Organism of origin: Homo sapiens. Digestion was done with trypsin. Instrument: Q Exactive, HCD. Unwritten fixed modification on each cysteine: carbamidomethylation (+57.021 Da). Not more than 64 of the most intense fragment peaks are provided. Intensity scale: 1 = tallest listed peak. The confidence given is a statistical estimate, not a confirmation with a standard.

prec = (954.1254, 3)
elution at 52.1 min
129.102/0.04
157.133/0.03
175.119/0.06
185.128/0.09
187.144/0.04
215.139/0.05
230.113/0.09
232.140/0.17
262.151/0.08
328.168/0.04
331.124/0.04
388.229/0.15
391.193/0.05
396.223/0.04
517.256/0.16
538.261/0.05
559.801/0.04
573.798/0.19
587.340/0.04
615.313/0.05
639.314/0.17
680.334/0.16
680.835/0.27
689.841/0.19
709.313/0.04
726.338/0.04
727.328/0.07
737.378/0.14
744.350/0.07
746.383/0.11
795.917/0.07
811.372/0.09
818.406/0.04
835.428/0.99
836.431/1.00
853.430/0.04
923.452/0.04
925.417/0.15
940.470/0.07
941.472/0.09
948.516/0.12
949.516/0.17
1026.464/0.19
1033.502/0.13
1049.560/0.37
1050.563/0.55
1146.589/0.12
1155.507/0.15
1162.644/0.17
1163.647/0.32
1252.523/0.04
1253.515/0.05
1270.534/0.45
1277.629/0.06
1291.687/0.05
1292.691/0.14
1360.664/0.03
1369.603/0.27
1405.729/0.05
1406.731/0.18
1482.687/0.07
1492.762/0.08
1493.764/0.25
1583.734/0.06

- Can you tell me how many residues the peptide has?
  25 residues in total.

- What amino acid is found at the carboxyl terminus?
  It is arginine (R).

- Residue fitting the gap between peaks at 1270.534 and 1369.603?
  Measured gap 99.069 versus residue mass 99.068: a match to valine (V).

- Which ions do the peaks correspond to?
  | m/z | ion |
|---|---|
| 175.119 | y1 |
| 187.144 | int. LT-CO |
| 215.139 | int. LT |
| 232.140 | y2 |
| 388.229 | y4 |
| 517.256 | b9^2+ |
| 573.798 | b10^2+ |
| 587.340 | b5 |
| 639.314 | b11^2+ |
| 680.334 | y6 |
| 680.835 | b12-H2O^2+ |
| 689.841 | b12^2+ |
| 737.378 | b13-H2O^2+ |
| 746.383 | b13^2+ |
| 795.917 | b14^2+ |
| 811.372 | y7 |
| 853.430 | b15^2+ |
| 925.417 | y8 |
| 1026.464 | y9 |
| 1033.502 | b9 |
| 1146.589 | b10 |
| 1155.507 | y10 |
| 1252.523 | y11-H2O |
| 1253.515 | y11-NH3 |
| 1270.534 | y11 |
| 1277.629 | b11 |
| 1360.664 | b12-H2O |
| 1369.603 | y12 |
| 1482.687 | y13 |
| 1583.734 | y14 |

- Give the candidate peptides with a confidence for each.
  KHAHLTDTEIMTLVDETNMYEGVGR (99%)
Likely co-fragmented peptide: LATQSNEITIPVTFESR (2+), giving b2 185.128, y2 262.151, y3 391.193, y4 538.261, b6 615.313, b7 744.350, y7 835.428, y8 948.516, y9 1049.560, y10 1162.644, y11 1291.687, y12 1405.729, y13 1492.762